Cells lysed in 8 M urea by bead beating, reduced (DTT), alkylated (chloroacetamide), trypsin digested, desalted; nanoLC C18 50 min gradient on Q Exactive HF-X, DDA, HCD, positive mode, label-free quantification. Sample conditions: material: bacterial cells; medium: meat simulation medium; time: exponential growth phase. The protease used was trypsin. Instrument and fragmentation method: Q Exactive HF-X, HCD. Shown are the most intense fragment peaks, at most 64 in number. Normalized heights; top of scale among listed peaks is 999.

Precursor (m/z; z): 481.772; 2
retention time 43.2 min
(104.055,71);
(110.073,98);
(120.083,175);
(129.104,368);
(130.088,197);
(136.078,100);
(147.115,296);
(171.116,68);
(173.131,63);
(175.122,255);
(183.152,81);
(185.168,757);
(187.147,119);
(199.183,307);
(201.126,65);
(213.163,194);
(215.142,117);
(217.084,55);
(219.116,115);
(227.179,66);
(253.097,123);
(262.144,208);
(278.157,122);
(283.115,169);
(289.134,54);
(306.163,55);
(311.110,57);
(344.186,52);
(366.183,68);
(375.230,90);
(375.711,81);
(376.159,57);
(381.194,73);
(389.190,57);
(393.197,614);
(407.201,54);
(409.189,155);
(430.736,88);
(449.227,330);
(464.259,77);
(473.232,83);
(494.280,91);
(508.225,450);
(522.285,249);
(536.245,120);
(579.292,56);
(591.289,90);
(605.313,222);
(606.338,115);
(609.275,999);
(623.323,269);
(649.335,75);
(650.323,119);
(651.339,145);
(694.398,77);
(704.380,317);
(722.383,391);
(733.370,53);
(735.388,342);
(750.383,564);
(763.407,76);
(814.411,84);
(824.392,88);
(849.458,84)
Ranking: {"LVTLEEMK": "99%"}
Modifications: none
Elemental formula: C42H75N9O14S
Monoisotopic mass: 961.5154 Da
Bond coverage: 7 of 7
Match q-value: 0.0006
Protein match: Adenine DNA glycosylase (mutY, A0A2X0S7G7)
Residues: 331-338
Order not shown by the fragments: none
Annotated peaks: 104.055 = imm M, 129.104 = y1-H2O, 130.088 = y1-NH3, 147.115 = y1, 185.168 = a2, 213.163 = b2, 278.157 = y2, 344.186 = TLE internal, 389.190 = y3-H2O, 407.201 = y3, 473.232 = TLEE internal, 536.245 = y4, 649.335 = y5, 750.383 = y6, 849.458 = y7
Likely also present: GVDHITVITDSMR, charge 3, m/z 481.92; its peaks: 175.122 = y1, 306.163 = y2, 393.197 = y3, 409.189 = b4, 508.225 = y4, 609.275 = y5, 623.323 = b6